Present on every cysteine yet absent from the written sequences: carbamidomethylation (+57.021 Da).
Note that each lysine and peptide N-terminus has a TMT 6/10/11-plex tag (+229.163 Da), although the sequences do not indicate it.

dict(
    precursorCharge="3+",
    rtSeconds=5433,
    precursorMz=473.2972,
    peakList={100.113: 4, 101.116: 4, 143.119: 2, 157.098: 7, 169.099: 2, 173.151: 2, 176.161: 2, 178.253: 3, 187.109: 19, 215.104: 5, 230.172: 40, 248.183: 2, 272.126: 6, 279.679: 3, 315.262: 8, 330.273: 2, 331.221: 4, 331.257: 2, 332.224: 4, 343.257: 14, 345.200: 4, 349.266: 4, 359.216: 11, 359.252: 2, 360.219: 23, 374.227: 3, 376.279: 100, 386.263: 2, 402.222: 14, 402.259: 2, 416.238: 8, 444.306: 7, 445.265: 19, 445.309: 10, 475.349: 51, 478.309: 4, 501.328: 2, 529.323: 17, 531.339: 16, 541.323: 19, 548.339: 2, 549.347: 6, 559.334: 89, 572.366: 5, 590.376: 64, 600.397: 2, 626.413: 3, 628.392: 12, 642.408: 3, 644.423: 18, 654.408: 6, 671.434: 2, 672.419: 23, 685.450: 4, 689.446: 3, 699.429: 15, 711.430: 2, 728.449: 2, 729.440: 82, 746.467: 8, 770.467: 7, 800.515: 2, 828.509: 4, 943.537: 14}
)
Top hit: LESIGVDVK (very high)
Mods: only the fixed ones
Formula: C58[13C]8H114N12[15N]2O19
Theoretical neutral mass: 1416.8594 Da
Precursor error: +7.3 ppm
Matched intensity: 76%
Cleavages seen: 7 of 8
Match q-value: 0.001
From protein: Translation initiation factor IF-2 (infB, Q24UI6)
Position in protein: 23-31
Residues the ladder does not order: E2-S3
Annotated peaks:
y1	376.279
b3	559.334
b5	729.440
y3	590.376
y2	475.349
intact tag	230.172
b4	672.419
b3-18	541.323
internal VD-28	187.109
a4	644.423
a3	531.339
b7	943.537
b1	343.257
y8^3	359.216
y5	746.467
a1	315.262
a2	444.306
internal GV	157.098
b4-18	654.408
internal GVD	272.126
internal VD	215.104
y3-18	572.366
b6	828.509
y4	689.446
a6	800.515
y4-18	671.434
b5-18	711.430
y1-17	359.252

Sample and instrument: Taxon: Desulfitobacterium hafniense DCB-2. The sample: strain: DCB-2; material: cells; extract: OFF-Gel peptide fraction; fraction: 01. Proteolysis was carried out with trypsin. Mass spectrometer Orbitrap Fusion Lumos, fragmentation HCD.